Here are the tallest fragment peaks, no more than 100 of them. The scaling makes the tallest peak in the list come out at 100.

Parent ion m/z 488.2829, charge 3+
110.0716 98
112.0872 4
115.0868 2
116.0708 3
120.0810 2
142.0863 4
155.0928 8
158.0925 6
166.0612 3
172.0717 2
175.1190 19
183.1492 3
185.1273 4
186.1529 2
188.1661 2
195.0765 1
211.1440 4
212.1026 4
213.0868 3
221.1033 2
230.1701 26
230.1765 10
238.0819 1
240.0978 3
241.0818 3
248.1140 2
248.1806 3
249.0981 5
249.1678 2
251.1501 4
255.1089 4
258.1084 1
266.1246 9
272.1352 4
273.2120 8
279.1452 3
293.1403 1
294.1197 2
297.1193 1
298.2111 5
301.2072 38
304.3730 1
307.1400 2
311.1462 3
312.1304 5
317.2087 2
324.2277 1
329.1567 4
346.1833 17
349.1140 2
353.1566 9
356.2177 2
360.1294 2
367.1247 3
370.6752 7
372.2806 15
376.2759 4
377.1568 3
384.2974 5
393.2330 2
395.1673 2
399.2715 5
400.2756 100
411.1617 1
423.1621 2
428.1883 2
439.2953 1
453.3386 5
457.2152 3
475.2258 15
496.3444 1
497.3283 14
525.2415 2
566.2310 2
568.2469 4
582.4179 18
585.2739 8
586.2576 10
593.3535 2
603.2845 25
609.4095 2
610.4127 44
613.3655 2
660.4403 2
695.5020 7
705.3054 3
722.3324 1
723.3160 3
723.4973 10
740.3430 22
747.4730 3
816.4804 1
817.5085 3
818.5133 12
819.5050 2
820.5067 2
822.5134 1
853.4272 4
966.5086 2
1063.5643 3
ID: [+229.1629]-AVPLIHQEGNR 99%
Modified residues: a TMT 6/10/11-plex tag on the N-terminus; Elemental formula: C61[13C]4H108N19[15N]O18; Calculated monoisotopic mass: 1461.8255 Da; Share of listed intensity explained: 76%; Backbone bonds with an ion: 9 of 10; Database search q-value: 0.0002; From protein: AH receptor-interacting protein (AIP, O00170); Species: Homo sapiens
Peaks accounted for: {"110.0716": "imm. H", "112.0872": "imm. R-17", "158.0925": "y(1)-17", "172.0717": "int. GN", "175.1190": "y(1)", "183.1492": "int. PL-28", "211.1440": "int. PL", "230.1701": "intact tag", "240.0978": "int. QE-18", "251.1501": "int. IH", "258.1084": "int. QE", "266.1246": "int. HQ", "272.1352": "y(2)-17", "273.2120": "a(1)", "293.1403": "y(5)-18^2", "301.2072": "b(1)", "324.2277": "int. PLI", "329.1567": "y(3)-17", "346.1833": "y(3)", "370.6752": "y(6)^2", "372.2806": "a(2)", "377.1568": "int. HQE-18", "395.1673": "int. HQE", "400.2756": "b(2)", "457.2152": "y(4)-18", "475.2258": "y(4)", "497.3283": "b(3)", "582.4179": "a(4)", "585.2739": "y(5)-18", "586.2576": "y(5)-17", "603.2845": "y(5)", "610.4127": "b(4)", "695.5020": "a(5)", "722.3324": "y(6)-18", "723.3160": "y(6)-17", "723.4973": "b(5)", "740.3430": "y(6)", "853.4272": "y(7)", "966.5086": "y(8)", "1063.5643": "y(9)"}

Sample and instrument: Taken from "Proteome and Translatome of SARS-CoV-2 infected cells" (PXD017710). Origin (species): Homo sapiens. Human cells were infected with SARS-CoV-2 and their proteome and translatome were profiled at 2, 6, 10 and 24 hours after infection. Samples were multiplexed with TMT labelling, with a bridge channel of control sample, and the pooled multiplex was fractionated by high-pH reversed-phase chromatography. Proteolysis was carried out with trypsin. Instrument = Q Exactive HF; fragmentation = HCD.